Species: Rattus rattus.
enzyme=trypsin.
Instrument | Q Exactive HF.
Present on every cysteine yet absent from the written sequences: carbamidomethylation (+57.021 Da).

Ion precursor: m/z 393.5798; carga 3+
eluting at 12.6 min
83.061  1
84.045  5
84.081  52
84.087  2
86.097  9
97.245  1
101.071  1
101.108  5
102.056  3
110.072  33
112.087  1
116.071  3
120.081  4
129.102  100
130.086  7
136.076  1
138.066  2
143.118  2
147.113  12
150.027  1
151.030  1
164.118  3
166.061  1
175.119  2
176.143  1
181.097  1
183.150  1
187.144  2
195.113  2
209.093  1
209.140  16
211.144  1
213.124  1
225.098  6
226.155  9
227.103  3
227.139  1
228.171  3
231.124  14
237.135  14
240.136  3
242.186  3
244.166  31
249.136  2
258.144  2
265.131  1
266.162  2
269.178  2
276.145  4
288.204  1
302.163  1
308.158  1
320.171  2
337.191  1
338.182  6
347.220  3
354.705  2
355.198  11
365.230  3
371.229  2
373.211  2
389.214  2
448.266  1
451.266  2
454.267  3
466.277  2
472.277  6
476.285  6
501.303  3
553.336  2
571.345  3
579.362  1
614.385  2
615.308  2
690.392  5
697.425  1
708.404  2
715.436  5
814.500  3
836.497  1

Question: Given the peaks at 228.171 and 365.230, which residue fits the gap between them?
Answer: The two peaks differ by 137.059; this matches histidine (H), residue mass 137.059.

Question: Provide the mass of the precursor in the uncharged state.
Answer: The value is 1177.718 Da, the product of (m/z − 1.00728) and 3.

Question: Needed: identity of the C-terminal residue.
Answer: That is lysine (K).

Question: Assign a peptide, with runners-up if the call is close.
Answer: VKHVTLKEPK
How sure: high, 99%

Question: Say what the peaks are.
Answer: imm(E-H2O) 84.05 | imm(K-NH3) 84.08 | imm(L/I) 86.10 | imm(K) 101.11 | imm(E) 102.06 | imm(H) 110.07 | y(1)-H2O+ 129.10 | y(1)-NH3+ 130.09 | y(1)+ 147.11 | b(2)-NH3+ 211.14 | y(2)-H2O+ 226.16 | y(2)-NH3+ 227.14 | b(2)+ 228.17 | y(2)+ 244.17 | internal-HVT-H2O 320.17 | internal-HVT 338.18 | b(3)-H2O+ 347.22 | y(3)-H2O+ 355.20 | b(3)+ 365.23 | internal-LKE 371.23 | y(3)+ 373.21 | internal-HVTL 451.27 | internal-KHVT 466.28 | internal-TLKE 472.28 | y(8)++ 476.29 | y(4)+ 501.30 | y(5)+ 614.39 | y(6)-H2O+ 697.43 | y(6)+ 715.44 | y(7)+ 814.50